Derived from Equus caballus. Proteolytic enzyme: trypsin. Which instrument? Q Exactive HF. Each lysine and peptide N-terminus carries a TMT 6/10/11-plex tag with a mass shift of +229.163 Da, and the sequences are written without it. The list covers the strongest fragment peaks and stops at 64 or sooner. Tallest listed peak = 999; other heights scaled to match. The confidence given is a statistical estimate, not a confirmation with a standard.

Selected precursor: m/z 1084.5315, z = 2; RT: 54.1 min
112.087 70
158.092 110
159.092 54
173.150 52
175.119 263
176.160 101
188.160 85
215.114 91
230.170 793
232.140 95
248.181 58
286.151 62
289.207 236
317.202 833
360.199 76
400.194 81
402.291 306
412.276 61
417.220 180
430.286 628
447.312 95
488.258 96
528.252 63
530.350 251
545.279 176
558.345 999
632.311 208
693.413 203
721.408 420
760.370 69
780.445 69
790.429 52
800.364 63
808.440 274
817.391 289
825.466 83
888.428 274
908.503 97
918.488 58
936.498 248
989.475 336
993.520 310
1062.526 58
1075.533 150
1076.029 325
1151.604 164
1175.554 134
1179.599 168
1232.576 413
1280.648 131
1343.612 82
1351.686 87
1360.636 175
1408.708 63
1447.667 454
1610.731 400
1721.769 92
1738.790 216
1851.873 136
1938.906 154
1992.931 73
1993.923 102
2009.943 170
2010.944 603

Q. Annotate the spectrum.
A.
| m/z | ion |
|---|---|
| 175.119 | y1 |
| 232.140 | y2 |
| 360.199 | y4 |
| 417.220 | y5 |
| 488.258 | y6 |
| 545.279 | y7 |
| 632.311 | y8 |
| 760.370 | y9 |
| 817.391 | y10 |
| 888.428 | y11 |
| 989.475 | y12 |
| 1175.554 | y13 |
| 1232.576 | y14 |
| 1360.636 | y15 |
| 1447.667 | y16 |
| 1610.731 | y17 |
| 1738.790 | y18 |
| 1851.873 | y19 |
| 317.202 | b1 |
| 430.286 | b2 |
| 558.345 | b3 |
| 721.408 | b4 |
| 808.440 | b5 |
| 936.498 | b6 |
| 993.520 | b7 |
| 1179.599 | b8 |
| 1280.648 | b9 |
| 1351.686 | b10 |
| 1408.708 | b11 |
| 158.092 | y1-NH3 |
| 215.114 | y2-NH3 |
| 286.151 | y3-NH3 |
| 400.194 | y5-NH3 |
| 528.252 | y7-NH3 |
| 800.364 | y10-NH3 |
| 1343.612 | y15-NH3 |
| 1721.769 | y18-NH3 |
| 412.276 | b2-H2O |
| 790.429 | b5-H2O |
| 918.488 | b6-H2O |
| 289.207 | a1 |
| 402.291 | a2 |
| 530.350 | a3 |
| 693.413 | a4 |
| 780.445 | a5 |
| 908.503 | a6 |
| 1151.604 | a8 |
| 1075.533 | p-H2O++ |
| 1076.029 | p-NH3++ |
| 112.087 | immonium R-NH3 |
| 159.092 | immonium W |
| 230.170 | tag ion |

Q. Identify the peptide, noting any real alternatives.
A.
* SLQYSQGWTAGQSGAGGAGR (99%)